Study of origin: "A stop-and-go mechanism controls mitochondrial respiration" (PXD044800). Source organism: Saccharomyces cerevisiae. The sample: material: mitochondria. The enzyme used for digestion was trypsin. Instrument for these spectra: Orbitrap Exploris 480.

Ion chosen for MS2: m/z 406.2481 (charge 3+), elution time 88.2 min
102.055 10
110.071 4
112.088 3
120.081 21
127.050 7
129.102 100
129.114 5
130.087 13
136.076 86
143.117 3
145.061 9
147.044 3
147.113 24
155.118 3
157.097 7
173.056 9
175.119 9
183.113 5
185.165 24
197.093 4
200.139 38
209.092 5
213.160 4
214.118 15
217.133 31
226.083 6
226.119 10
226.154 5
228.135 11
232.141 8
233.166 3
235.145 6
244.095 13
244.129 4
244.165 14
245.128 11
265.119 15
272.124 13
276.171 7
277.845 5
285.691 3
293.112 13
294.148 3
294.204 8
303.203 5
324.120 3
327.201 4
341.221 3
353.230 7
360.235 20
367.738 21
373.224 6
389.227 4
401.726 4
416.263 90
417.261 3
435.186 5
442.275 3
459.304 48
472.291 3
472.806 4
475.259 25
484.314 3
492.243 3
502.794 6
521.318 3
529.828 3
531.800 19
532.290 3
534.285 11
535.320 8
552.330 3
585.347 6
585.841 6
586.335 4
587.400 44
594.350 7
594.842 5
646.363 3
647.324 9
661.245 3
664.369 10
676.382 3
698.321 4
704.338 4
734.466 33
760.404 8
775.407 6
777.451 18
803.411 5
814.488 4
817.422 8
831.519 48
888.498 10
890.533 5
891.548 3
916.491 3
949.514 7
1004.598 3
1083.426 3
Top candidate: LVNLLEKYPK
Confidence in the match: confident
Molecular formula: C58H97N13O15 | Calculated mass: 1215.7227 Da | Mass error: -0.2 ppm | Explained intensity: 29% | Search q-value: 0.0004 | Observed mass: 1215.722 Da | Stretches of unproven order: K7-Y8
Assignments:
imm E	102.055
y1-H2O	129.102
y1-NH3	130.087
imm Y	136.076
y1	147.113
a2	185.165
b2	213.160
y2-H2O	226.154
y2	244.165
b3	327.201
y6++	389.227
y8++	502.794
y4	535.320
y9++	552.330
y5-H2O	646.363
y5	664.369
y6	777.451
y7	890.533
Probable co-eluting peptide: DGVYENIPFKVKGR (4+), giving b2 173.056, y1 175.119, y2 232.141, b3 272.124, y3 360.235, b4 435.186, y4 459.304, y5 587.400, y6 734.466, y7 831.519